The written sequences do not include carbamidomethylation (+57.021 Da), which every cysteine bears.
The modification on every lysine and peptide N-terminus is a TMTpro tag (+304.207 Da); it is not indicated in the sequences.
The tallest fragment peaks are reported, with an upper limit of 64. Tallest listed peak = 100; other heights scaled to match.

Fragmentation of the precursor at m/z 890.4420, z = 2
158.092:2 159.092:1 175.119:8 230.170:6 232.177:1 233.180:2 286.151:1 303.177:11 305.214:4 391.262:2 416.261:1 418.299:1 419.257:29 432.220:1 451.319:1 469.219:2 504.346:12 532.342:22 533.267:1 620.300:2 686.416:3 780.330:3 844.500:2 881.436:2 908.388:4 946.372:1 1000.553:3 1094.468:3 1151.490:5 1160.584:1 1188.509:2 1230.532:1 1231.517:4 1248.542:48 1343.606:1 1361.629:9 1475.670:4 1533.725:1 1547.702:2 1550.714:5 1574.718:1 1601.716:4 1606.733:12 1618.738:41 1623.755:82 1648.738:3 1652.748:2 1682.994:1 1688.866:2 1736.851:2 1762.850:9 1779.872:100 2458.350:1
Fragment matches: y1-NH3 158.09, immonium W 159.09, y1 175.12, y3-NH3 286.15, y3 303.18, tag ion 305.21, a1 391.26, b1 419.26, y4 432.22, int(PGWQ) 469.22, a2 504.35, b2 532.34, y5 533.27, y6 620.30, b4 686.42, y7 780.33, precursor-H2O++ 881.44, y8 908.39, b6 1000.55, y9 1094.47, y10 1151.49, b7 1160.58, y11-H2O 1230.53, y11-NH3 1231.52, y11 1248.54, y12-H2O 1343.61, y12 1361.63, precursor 1779.87
Suggested sequence: NLPGWQCSTEGAR (0.99)
Mods: only the fixed ones | Elemental formula: C69[13C]7H119N21[15N]2O24S | Theoretical neutral mass: 1778.8695 Da | Cleavages seen: 11 of 12 | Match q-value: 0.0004 | From protein: Adenylosuccinate synthetase (LOC103049689, A0A9F2R9U1) | Location: 360-372 | Observed mass: 1778.869 Da

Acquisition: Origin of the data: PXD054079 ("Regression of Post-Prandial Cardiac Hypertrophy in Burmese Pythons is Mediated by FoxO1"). Sample source (organism): Python bivittatus. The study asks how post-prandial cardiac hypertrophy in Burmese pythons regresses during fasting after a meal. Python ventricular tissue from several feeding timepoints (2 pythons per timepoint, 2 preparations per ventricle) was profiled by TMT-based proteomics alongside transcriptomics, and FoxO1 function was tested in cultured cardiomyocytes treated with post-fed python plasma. Sample conditions: material: heart ventricle tissue; mixed: pooled feeding timepoints (TMT multiplex). Digestion protease: trypsin. Data were collected on Q Exactive HF-X. Fragments with a clear isotope pattern were recalculated as singly charged ions.